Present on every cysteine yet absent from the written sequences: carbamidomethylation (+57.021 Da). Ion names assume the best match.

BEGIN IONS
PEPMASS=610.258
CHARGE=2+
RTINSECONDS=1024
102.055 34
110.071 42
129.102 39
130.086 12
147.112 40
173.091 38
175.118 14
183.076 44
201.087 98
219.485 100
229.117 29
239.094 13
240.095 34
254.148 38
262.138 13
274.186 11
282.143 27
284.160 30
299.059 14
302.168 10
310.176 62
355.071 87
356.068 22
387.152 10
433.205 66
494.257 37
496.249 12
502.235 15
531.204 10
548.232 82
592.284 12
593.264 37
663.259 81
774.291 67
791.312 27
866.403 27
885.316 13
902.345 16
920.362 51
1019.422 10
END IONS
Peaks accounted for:
147.11,y1 +K
262.14,y2 +D
433.21,y4 +GN
548.23,y5 +N(deam)
663.26,y6 +D
791.31,y7 +Q
920.36,y8 +E
1019.42,y9 +V
201.09,b2 +EA
129.10,y1-H2O
130.09,y1-NH3
531.20,y5-NH3
774.29,y7-NH3
387.15,y7-H2O++
902.35,y8-H2O
183.08,b2-H2O
282.14,b3-H2O
102.06,a1
173.09,a2
229.12,internal-VE
Assignment: EAVEQDN(deam)GNDK
Posterior probability: 95%
Also possible: none in contention
Modified residues: deamidation on N7 | Elemental formula: C47H74N14O24 | Monoisotopic mass: 1218.5000 Da | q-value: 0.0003 | Organism: Drosophila melanogaster | Precursor neutral mass: 1218.501 Da

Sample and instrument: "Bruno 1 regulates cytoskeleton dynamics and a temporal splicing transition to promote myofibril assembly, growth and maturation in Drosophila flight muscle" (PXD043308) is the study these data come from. The biological material was derived from Drosophila melanogaster. Experimental condition: material: flight muscle. Proteins were cut into peptides with trypsin. Setup: Q Exactive HF, HCD.